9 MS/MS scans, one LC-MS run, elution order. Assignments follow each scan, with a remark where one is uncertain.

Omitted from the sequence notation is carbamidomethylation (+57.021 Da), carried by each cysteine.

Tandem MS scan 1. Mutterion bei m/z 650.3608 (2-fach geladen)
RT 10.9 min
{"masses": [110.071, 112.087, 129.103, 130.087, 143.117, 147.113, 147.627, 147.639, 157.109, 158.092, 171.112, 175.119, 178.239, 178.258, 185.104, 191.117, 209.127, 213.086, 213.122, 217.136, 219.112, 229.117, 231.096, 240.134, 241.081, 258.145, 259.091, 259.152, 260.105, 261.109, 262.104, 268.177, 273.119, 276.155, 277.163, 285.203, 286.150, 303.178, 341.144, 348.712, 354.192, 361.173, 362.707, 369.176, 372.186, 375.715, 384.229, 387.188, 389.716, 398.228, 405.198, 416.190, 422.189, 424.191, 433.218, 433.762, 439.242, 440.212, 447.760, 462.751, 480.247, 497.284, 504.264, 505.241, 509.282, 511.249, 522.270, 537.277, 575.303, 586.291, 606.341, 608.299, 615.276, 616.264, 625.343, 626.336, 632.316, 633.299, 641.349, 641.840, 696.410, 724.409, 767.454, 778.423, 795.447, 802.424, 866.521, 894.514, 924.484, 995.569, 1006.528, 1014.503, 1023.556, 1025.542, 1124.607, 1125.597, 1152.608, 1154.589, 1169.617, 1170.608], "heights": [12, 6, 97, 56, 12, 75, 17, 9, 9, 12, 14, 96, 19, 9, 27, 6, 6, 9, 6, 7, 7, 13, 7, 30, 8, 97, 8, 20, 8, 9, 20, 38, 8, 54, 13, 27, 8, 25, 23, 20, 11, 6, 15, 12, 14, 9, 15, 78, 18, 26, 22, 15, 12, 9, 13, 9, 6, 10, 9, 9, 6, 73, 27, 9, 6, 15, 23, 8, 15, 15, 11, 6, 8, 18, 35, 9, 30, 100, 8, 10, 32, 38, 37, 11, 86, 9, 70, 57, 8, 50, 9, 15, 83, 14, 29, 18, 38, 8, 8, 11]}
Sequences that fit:
#1 KRPDQVAVEEK picked at isotope +1: firm, 99%
Modifications: none; Intensity explained: 64%; Backbone bonds with an ion: 9 of 10; Order taken from the database: P3-D4
Fragment annotation: y1 147.113, y2 276.155, y3 405.198, y4 504.264, y5 575.303, y7 802.424, y9 1014.503, y10 1170.608, b2 285.203, b4 497.284, b5 625.343, b6 724.409, b6++ 362.707, b7 795.447, b7++ 398.228, b8 894.514, b8++ 447.760, b9 1023.556, b10 1152.608, y1-H2O 129.103, y1-NH3 130.087, y2-H2O 258.145, y3-H2O 387.188, b2-NH3 268.177, b6-NH3++ 354.192, b7-NH3 778.423, b7-NH3++ 389.716, b8-NH3++ 439.242, b9-NH3 1006.528, a6 696.410, a7 767.454, a8 866.521, a9 995.569, a10 1124.607, parent-NH3++ 641.349, int VA-CO 143.117, int VA 171.112, int PD 213.086, int VE 229.117, int EE-CO 231.096, int EE-H2O 241.081, int EE 259.091, int PDQ 341.144, int PDQV 440.212, int PDQVA 511.249, Imm-R-NH3 112.087

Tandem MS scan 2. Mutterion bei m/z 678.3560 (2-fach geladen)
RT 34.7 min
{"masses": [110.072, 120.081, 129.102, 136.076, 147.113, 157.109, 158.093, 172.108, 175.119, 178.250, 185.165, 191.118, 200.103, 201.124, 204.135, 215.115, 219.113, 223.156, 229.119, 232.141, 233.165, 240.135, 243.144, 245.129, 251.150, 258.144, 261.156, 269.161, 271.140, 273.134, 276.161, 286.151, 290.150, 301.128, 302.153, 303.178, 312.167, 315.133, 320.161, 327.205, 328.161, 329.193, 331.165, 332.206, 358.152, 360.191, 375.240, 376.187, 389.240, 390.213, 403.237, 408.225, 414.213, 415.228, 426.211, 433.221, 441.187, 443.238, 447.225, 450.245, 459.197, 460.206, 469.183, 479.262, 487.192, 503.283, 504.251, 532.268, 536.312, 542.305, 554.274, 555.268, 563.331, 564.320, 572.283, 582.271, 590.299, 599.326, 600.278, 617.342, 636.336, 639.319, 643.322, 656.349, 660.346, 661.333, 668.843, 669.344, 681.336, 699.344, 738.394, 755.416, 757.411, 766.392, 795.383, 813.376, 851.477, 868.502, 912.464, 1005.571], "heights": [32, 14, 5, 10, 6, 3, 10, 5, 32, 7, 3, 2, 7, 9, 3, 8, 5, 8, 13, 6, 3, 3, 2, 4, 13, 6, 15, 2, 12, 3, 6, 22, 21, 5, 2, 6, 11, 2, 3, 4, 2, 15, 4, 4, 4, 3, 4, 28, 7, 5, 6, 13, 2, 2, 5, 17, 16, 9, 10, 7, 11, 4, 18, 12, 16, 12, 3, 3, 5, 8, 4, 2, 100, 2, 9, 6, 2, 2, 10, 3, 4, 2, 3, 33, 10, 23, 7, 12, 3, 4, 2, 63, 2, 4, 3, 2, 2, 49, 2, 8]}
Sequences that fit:
#1 EGYHLVNVNPGR picked at isotope +1: good, 90%
Modifications: none; Intensity explained: 47%; Backbone bonds with an ion: 9 of 11; Order taken from the database: E1-Y3
Fragment annotation: y1 175.119, y2 232.141, y3 329.193, y4 443.238, y5 542.305, y6 656.349, y7 755.416, y8 868.502, y9++ 503.283, b4 487.192, b5 600.278, b6 699.344, b8 912.464, y1-H2O 157.109, y1-NH3 158.093, y2-NH3 215.115, y3-NH3 312.167, y4-NH3 426.211, y6-NH3 639.319, y6-NH3++ 320.161, y7-NH3 738.394, y8-NH3 851.477, b4-H2O 469.183, b5-H2O 582.271, b6-H2O 681.336, b7-H2O 795.383, a4 459.197, a5 572.283, parent-H2O++ 668.843, int HL-CO 223.156, int HL 251.150, int YH-CO 273.134, int YH 301.128, int LVN 327.205, int NVN 328.161, int GYH 358.152, int YHL 414.213, Imm-H 110.072, Imm-Y 136.076, parent-H2O++ 13C 669.344

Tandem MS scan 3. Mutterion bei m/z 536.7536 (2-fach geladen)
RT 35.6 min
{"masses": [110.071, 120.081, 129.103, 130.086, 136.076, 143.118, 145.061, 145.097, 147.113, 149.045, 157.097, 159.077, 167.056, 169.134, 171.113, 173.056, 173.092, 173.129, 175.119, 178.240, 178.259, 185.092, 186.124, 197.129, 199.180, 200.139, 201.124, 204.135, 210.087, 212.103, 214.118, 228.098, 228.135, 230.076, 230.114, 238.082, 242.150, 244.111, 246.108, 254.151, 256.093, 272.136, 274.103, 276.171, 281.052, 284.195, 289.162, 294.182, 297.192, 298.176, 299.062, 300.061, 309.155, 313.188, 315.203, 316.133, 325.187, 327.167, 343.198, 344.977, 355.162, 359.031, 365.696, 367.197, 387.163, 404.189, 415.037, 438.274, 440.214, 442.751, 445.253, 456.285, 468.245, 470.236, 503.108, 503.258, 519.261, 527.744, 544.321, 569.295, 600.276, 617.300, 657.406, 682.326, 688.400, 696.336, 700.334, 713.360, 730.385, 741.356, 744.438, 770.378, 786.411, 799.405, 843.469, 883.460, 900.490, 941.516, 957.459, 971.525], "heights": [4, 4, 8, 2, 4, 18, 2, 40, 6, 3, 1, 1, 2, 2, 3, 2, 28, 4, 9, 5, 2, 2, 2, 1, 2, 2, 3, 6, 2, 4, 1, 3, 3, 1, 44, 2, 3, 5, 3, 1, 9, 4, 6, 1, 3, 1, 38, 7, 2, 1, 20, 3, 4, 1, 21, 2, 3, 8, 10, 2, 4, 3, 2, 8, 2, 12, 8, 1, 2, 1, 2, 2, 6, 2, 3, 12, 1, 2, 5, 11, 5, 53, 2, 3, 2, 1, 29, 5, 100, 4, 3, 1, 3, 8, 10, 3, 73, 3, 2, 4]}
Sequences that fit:
#1 N[+0.9840]GTVMTTYGK: good, 90%
Modifications: deamidation on N1; Intensity explained: 16%; Backbone bonds with an ion: 9 of 9; Order taken from the database: none
Fragment annotation: y1 147.113, y2 204.135, y3 367.197, y4 468.245, y5 569.295, y6 700.334, y7 799.405, y9 957.459, b2 173.056, b3 274.103, y1-H2O 129.103, y1-NH3 130.086, y2-H2O 186.124, y6-H2O 682.326, y9-H2O++ 470.236, b3-H2O 256.093, b4-H2O 355.162, a2 145.061, a3 246.108, parent-H2O++ 527.744, Imm-Y 136.076

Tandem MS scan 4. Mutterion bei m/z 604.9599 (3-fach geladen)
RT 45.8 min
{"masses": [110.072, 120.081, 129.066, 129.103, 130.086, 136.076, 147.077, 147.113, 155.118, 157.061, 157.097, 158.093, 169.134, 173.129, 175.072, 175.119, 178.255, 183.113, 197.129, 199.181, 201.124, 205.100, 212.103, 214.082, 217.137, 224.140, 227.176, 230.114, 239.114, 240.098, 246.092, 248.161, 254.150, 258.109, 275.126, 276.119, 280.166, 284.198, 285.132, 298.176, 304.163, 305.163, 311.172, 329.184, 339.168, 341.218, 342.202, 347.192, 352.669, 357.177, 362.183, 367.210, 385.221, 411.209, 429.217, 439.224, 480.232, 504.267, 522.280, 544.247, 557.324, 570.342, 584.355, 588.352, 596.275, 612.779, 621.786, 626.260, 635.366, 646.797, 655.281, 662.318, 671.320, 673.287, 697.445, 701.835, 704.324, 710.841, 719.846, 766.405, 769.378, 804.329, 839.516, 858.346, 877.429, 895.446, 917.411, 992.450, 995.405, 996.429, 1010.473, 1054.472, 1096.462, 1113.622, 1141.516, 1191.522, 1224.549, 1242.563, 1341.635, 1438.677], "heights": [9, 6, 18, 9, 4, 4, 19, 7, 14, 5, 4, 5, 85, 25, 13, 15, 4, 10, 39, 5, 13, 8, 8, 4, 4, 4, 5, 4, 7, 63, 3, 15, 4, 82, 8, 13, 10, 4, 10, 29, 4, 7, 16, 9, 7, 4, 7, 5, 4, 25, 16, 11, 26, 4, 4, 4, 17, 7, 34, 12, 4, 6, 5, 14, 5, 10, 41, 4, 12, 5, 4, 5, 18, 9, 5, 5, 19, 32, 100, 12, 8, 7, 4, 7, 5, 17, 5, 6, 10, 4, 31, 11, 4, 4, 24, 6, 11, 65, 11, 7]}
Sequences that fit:
#1 SSTVPVTMDEMIHHTK: firm, 99%
Modifications: none; Intensity explained: 68%; Backbone bonds with an ion: 14 of 15; Termini: one end was not made by the enzyme; Order taken from the database: none
Fragment annotation: y1 147.113, y2 248.161, y3 385.221, y4 522.280, y5 635.366, y6 766.405, y7 895.446, y8 1010.473, y9 1141.516, y10 1242.563, y10++ 621.786, y11 1341.635, y11++ 671.320, y12 1438.677, y12++ 719.846, y13++ 769.378, b2 175.072, b3 276.119, y1-H2O 129.103, y1-NH3 130.086, y3-H2O 367.210, y4-H2O 504.267, y7-H2O 877.429, y7-H2O++ 439.224, y10-H2O 1224.549, y10-H2O++ 612.779, y11-H2O++ 662.318, y12-H2O++ 710.841, b2-H2O 157.061, b3-H2O 258.109, b4-H2O 357.177, a2 147.077, int VP-CO 169.134, int TV-CO 173.129, int TV-H2O 183.113, int VP 197.129, int TV 201.124, int HT 239.114, int HH 275.126, int TVP-H2O 280.166, int TVP 298.176, int PVTM 429.217, int PVTMD 544.247, int PVTMDE 673.287, Imm-H 110.072

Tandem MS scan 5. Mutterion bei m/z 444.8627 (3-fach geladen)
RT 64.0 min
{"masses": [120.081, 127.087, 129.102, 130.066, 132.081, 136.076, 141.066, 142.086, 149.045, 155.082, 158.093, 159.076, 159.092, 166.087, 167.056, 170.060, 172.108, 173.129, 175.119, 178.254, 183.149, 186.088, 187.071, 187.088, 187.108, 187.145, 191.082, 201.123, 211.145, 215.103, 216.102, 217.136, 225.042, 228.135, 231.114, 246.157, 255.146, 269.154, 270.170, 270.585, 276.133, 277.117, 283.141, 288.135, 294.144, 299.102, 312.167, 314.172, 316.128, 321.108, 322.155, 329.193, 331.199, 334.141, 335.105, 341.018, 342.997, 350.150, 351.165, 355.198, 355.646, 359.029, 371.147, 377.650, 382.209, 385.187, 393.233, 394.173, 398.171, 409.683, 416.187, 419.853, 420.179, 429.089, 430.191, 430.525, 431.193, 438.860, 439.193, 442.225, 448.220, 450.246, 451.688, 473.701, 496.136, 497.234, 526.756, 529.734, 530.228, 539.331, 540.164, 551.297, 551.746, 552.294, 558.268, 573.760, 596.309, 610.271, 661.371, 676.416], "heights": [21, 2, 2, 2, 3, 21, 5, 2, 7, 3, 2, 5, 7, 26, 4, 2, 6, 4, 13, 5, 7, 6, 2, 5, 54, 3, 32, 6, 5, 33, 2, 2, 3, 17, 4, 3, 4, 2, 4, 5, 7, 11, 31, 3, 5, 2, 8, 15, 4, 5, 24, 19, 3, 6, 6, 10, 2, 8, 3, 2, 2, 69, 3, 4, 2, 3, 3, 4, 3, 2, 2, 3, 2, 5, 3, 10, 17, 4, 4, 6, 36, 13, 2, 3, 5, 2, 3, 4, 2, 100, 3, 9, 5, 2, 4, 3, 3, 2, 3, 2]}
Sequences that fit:
#1 GETVDEITGFAR + a calcium ion in place of two protons (+37.947 Da) (site open): tentative, 40%
#2 something unlisted: tentative, 60%
Fragment annotation: y1 175.119, y2 246.157, y4 450.246, y5 551.297, y8++ 473.701, y10++ 573.760, b2 187.071, b5 540.164, y1-NH3 158.093, a2 159.076, parent-H2O+++ 438.860, parent-NH3+++ 439.193, Imm-F 120.081

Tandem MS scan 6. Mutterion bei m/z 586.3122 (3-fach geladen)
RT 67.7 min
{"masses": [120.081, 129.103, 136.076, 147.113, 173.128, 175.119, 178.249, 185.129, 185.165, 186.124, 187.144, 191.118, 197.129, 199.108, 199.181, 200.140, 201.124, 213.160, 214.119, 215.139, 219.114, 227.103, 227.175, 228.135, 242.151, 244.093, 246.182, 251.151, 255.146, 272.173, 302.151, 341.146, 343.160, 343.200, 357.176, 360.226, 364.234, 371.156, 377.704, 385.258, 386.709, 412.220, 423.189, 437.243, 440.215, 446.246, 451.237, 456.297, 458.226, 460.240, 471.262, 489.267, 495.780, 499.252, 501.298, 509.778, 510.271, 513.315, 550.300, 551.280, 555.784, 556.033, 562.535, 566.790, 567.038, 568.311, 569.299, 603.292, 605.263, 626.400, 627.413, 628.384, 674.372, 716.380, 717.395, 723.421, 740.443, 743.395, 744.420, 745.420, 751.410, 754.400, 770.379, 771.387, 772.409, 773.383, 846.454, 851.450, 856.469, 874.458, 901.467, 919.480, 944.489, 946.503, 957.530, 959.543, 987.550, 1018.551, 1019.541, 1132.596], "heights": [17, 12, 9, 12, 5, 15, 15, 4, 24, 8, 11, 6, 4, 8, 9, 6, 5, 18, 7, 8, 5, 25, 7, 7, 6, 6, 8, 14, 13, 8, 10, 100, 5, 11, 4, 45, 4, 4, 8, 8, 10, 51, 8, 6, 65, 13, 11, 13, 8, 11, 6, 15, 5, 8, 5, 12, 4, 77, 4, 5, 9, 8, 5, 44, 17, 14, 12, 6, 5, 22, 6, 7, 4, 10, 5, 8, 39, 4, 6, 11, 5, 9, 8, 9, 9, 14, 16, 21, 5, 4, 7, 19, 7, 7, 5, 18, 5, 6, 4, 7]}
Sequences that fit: none found

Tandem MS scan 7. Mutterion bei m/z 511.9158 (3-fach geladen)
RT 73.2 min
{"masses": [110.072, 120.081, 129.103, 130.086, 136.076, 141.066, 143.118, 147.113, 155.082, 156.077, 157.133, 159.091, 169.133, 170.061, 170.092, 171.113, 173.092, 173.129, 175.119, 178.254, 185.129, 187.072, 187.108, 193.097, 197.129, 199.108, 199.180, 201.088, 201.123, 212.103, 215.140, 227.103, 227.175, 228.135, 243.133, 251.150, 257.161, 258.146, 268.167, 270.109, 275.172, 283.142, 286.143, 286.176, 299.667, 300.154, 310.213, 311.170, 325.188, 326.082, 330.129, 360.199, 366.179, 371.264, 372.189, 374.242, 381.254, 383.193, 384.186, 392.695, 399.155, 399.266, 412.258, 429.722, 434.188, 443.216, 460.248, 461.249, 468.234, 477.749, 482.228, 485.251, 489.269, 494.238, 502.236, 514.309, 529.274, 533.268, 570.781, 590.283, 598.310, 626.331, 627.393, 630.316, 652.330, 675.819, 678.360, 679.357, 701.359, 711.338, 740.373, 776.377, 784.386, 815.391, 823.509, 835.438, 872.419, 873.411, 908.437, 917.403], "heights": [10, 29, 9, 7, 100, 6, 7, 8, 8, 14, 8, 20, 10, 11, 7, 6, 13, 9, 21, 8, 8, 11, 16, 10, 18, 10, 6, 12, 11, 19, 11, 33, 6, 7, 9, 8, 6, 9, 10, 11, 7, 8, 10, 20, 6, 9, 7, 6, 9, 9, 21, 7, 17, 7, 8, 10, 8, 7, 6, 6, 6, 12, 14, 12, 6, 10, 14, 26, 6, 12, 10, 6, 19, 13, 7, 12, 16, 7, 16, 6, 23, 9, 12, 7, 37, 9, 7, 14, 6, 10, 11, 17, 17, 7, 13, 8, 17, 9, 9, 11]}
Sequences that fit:
#1 AEEIFAGYYDVQK picked at isotope +1: firm, 99%
Modifications: none; Intensity explained: 27%; Backbone bonds with an ion: 11 of 12; Order taken from the database: A1-E2
Fragment annotation: y1 147.113, y2 275.172, y3 374.242, y4 489.269, y5 652.330, y6 815.391, y7 872.419, b2 201.088, b3 330.129, b4 443.216, b5 590.283, y1-H2O 129.103, y1-NH3 130.086, y2-H2O 257.161, y2-NH3 258.146, a2 173.092, Imm-F 120.081, Imm-Y 136.076

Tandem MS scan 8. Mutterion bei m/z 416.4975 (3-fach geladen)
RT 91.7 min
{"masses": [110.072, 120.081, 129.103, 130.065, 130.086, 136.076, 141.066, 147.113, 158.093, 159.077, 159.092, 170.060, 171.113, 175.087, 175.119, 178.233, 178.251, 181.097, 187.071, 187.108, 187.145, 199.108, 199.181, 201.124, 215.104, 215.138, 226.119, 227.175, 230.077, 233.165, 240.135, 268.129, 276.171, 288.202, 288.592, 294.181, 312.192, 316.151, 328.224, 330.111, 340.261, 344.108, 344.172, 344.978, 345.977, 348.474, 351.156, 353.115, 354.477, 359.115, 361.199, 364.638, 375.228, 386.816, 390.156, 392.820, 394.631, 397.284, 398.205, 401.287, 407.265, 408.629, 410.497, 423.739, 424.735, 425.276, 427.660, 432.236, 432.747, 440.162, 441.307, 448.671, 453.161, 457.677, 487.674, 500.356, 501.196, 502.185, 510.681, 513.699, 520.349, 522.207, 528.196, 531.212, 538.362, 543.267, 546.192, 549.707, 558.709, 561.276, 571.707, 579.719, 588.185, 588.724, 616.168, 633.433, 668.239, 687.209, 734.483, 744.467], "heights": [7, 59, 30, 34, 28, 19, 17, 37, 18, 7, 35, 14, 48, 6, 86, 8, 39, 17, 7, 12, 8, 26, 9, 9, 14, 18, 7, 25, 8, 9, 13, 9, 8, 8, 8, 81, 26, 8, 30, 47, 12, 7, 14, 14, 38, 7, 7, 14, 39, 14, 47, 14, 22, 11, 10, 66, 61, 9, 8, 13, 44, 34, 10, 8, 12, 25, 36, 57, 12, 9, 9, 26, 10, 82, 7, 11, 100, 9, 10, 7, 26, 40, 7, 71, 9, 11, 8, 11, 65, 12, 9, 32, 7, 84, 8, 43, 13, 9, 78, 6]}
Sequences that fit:
#1 ADFWEEAWR with a calcium ion in place of two protons (+37.947 Da); the site is not settled: good, 90%
Fragment annotation: y1 175.119, y2 361.199, y3 432.236, y4 561.276, y5++ 364.638, y6++ 457.677, y7++ 531.212, y7+++ 354.477, y8++ 588.724, y8+++ 392.820, b2 187.071, b5 687.209, y1-NH3 158.093, y2-NH3 344.172, y4-H2O 543.267, y6-H2O++ 448.671, y7-H2O++ 522.207, y8-H2O++ 579.719, a2 159.077, parent-H2O+++ 410.497, int DFWE[+37.9469] 616.168, Imm-F 120.081, Imm-W 159.092

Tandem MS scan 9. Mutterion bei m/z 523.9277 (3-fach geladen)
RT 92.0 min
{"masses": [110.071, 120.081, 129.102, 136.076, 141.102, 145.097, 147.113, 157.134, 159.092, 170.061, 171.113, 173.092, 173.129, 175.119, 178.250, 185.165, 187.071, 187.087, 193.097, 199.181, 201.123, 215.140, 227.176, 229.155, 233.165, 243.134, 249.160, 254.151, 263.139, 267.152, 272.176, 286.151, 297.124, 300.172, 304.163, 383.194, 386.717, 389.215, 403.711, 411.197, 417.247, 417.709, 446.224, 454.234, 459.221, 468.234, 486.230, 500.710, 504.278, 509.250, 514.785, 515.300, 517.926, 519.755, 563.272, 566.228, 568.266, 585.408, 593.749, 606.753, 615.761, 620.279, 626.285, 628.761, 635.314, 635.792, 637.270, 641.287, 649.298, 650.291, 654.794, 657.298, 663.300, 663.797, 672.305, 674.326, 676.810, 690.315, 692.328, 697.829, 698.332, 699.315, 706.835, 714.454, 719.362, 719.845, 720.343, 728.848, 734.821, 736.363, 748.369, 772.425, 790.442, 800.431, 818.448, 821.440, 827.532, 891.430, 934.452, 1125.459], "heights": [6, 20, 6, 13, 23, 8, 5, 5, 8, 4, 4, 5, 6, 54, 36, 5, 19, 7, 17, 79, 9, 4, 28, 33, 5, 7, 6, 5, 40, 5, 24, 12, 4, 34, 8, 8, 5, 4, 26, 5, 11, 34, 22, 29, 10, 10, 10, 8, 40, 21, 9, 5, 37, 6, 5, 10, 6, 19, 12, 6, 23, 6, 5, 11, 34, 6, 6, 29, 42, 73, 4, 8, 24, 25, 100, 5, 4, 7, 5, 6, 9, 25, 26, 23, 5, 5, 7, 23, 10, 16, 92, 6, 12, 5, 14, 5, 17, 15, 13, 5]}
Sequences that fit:
#1 LILVMPETMSIER, carrying a calcium ion in place of two protons (+37.947 Da) at an undetermined site: good, 90%
Fragment annotation: y1 175.119, y2 304.163, y3 417.247, y4 504.278, y5 635.314, y6 736.363, y8++ 500.710, y9++ 566.228, y10++ 615.761, y11++ 672.305, y12++ 728.848, y12+++ 486.230, b2 227.176, y2-H2O 286.151, y10-H2O++ 606.753, y11-H2O++ 663.300, y11-NH3++ 663.797, y12-H2O++ 719.845, y12-NH3++ 720.343, a2 199.181, parent-H2O+++ 517.926

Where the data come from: The sample material stems from Moorella thermoacetica ATCC 39073. The digestion used trypsin. MS/MS on Orbitrap Fusion Lumos, fragmentation by HCD.